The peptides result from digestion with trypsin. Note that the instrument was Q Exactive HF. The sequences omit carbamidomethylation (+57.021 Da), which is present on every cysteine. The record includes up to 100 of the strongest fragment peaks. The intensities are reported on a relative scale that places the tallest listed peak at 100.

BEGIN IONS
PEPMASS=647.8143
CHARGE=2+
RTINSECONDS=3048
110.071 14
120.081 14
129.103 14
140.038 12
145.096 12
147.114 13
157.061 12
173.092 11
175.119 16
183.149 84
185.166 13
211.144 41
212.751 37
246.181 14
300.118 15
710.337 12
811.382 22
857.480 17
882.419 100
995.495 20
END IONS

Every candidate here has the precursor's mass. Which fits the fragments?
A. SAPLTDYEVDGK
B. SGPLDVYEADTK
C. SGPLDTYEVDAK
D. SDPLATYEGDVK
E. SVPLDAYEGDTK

The answer is D, SDPLATYEGDVK.

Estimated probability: 0.99
Ion assignments:
129.103: y1-18
147.114: y1
246.181: y2
300.118: b3
710.337: y6
811.382: y7
882.419: y8
995.495: y9